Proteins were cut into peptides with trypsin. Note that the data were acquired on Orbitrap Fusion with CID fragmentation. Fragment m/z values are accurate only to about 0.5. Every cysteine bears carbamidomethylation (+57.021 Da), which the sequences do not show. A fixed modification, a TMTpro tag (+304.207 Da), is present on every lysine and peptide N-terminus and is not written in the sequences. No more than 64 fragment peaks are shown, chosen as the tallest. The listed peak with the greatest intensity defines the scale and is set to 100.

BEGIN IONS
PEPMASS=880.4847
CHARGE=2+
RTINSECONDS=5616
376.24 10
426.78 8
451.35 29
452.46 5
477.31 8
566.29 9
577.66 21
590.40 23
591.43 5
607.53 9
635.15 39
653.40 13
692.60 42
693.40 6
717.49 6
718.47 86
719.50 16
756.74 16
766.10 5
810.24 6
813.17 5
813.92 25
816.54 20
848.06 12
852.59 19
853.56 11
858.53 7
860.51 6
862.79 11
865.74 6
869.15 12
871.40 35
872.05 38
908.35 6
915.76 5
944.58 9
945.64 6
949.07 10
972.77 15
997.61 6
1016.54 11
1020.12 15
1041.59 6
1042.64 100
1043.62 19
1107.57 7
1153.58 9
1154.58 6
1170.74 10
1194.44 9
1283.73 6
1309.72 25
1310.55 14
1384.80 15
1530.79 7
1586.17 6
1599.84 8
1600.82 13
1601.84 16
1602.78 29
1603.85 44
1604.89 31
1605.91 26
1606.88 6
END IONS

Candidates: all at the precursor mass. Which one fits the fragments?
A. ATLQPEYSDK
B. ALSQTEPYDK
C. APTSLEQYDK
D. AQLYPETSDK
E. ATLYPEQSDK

A, ATLQPEYSDK. Matches among the b and y ions: 17 for A, 7 for B, 7 for C, 9 for D and 13 for E.

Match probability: 99%
Ions assigned: b1 = 376.24, y1 = 451.35, y1 isotope = 452.46, b2 = 477.31, y2 = 566.29, b3 = 590.40, b3 isotope = 591.43, y3 = 653.40, b4 = 718.47, b4 isotope = 719.50, y4 = 816.54, precursor-H2O 2+ = 871.40, b6 = 944.58, y6 = 1042.64, y6 isotope = 1043.62, b7 = 1107.57, y7-NH3 = 1153.58, y7-NH3 isotope = 1154.58, y7 = 1170.74, y8 = 1283.73, b9 = 1309.72, b9 isotope = 1310.55, y9 = 1384.80